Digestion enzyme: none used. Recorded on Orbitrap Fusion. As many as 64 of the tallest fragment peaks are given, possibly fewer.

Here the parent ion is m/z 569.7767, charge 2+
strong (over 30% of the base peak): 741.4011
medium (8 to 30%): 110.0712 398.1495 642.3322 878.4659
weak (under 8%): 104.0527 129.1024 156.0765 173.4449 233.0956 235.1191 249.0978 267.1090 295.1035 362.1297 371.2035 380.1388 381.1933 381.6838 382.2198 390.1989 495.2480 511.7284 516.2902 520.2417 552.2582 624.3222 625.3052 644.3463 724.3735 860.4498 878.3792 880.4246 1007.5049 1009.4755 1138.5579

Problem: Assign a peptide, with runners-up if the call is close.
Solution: MEHPQRQNV
ID confidence: 0.99
Close rivals: nothing close

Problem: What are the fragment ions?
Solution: {"104.0527": "immonium M", "110.0712": "immonium H", "233.0956": "a(2)", "235.1191": "int(HP)", "249.0978": "int(EH-H2O)", "267.1090": "int(EH)", "371.2035": "y(6)++", "380.1388": "b(3)-H2O", "382.2198": "int(PQR)", "398.1495": "b(3)", "495.2480": "y(8)-H2O++", "516.2902": "y(4)", "624.3222": "int(PQRQN)", "644.3463": "y(5)", "724.3735": "y(6)-NH3", "741.4011": "y(6)", "878.4659": "y(7)", "1007.5049": "y(8)"}